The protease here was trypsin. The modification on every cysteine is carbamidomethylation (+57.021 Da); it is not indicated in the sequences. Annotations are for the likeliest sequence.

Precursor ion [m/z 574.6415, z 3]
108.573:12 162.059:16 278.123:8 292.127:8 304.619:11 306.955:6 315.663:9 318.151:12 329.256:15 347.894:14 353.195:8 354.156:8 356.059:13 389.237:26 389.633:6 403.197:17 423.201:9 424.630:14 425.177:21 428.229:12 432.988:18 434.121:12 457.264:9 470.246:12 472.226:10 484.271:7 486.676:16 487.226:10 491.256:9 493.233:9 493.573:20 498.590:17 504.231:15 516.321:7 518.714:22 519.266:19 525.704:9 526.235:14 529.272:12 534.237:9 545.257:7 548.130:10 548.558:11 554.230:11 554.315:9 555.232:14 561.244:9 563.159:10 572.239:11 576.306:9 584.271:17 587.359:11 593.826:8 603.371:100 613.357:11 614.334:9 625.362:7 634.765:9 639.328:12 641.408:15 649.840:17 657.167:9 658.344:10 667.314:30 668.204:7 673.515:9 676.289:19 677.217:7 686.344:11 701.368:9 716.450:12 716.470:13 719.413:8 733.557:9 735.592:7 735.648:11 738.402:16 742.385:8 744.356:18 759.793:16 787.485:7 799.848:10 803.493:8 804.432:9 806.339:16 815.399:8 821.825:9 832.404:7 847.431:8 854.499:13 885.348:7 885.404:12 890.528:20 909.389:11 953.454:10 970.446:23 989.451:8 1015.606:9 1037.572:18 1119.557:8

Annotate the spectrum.
y3 +LEK (389.237); y5 +TI (603.371); y6 +I (716.450); y7 +S (803.493); y8 +S (890.528); y9 +F (1037.572); b4 (425.177); b5 +F (572.239); b7 +IF (832.404); b10 +SSI (1119.557); b5-H2O (554.230); b6-H2O (667.314); b12-H2O++ (658.344); internal-TILE (457.264)

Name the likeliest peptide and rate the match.
EASHFIFSSITILEK - very high

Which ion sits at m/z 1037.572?
The peak at m/z 1037.572 belongs to y9, i.e. the last 9 residues (FSSITILEK), charge 1+.

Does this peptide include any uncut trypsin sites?
Missed cleavages: none.

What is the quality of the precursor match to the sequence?
Error in ppm: -0.5 (calculated m/z 574.6418).